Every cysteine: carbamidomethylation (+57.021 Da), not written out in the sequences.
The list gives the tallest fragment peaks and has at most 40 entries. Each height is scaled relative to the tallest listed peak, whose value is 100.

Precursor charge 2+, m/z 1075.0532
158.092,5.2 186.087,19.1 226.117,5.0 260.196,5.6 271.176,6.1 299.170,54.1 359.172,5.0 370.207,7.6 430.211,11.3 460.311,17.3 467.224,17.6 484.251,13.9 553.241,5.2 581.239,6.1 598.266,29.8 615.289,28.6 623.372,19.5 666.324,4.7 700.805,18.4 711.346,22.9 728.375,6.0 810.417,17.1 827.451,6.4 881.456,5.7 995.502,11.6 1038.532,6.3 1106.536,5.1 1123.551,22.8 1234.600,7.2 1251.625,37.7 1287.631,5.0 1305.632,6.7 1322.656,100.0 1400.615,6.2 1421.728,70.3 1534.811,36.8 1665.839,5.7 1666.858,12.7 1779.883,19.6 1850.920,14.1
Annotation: 260.196 [y2], 460.311 [y4], 623.372 [y5], 881.456 [y7], 995.502 [y8], 1123.551 [y9], 1251.625 [y10], 1322.656 [y11], 1421.728 [y12], 1534.811 [y13], 1665.839 [y14], 1779.883 [y15], 1850.920 [y16], 186.087 [b2], 299.170 [b3], 370.207 [b4], 484.251 [b5], 615.289 [b6], 728.375 [b7], 827.451 [b8], 1106.536 [y9-NH3], 1234.600 [y10-NH3], 1305.632 [y11-NH3], 467.224 [b5-NH3], 598.266 [b6-NH3], 711.346 [b7-NH3], 810.417 [b8-NH3], 158.092 [a2], 271.176 [a3], 359.172 [int NML], 430.211 [int LANM]
Top hit: NALANMLVAQQNEEYSLIK
How sure: 99%
Modified residues: none | Elemental formula: C93H153N25O31S | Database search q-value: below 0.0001 | Protein: Coatomer subunit beta (NEZAVI_LOCUS3390, A0A9P0H072) | Residues: 664-682 | Taxon: Nezara viridula | Measured neutral mass: 2148.092 Da

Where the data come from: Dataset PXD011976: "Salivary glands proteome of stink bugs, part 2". The biological material was derived from Nezara viridula. Proteins were proteolysed with trypsin. Acquisition was done on Q Exactive Plus.